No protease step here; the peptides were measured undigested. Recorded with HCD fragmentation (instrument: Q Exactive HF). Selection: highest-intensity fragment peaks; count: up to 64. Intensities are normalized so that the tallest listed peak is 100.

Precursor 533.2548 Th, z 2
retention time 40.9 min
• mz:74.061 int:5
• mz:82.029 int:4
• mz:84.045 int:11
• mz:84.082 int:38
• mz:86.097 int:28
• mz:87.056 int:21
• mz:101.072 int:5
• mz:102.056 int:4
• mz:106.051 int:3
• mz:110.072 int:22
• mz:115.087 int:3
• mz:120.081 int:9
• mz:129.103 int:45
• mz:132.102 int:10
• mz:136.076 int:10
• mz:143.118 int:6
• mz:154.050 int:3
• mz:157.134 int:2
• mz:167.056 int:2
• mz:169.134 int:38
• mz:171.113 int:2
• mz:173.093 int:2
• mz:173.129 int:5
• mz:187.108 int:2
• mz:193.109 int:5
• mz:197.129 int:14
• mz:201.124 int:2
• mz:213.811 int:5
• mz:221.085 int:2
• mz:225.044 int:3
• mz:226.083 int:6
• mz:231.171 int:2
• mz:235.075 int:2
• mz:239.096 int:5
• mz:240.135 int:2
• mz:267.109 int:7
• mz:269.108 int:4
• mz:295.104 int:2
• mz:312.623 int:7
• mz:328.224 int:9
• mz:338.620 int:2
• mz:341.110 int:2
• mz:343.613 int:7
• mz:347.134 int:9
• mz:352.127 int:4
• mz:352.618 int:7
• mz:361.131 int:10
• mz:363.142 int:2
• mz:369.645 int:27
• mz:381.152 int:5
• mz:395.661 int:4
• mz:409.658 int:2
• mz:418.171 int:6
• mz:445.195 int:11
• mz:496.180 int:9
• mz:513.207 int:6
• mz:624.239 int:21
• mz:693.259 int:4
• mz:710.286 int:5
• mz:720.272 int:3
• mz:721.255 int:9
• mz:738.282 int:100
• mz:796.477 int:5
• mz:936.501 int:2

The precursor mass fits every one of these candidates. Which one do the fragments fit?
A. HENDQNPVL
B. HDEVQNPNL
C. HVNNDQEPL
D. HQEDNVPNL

Select A (HENDQNPVL).

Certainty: 0.99
Assigned peaks:
- 84.05: immonium E-H2O
- 86.10: immonium L/I
- 87.06: immonium N
- 101.07: immonium Q
- 102.06: immonium E
- 110.07: immonium H
- 132.10: y1
- 169.13: int(PV-CO)
- 197.13: int(PV)
- 231.17: y2
- 267.11: b2
- 312.62: b5++
- 328.22: y3
- 361.13: b6-NH3++
- 363.14: b3-H2O
- 369.65: b6++
- 381.15: b3
- 409.66: b7-NH3++
- 418.17: b7++
- 496.18: b4
- 624.24: b5
- 710.29: a6
- 720.27: b6-H2O
- 721.26: b6-NH3
- 738.28: b6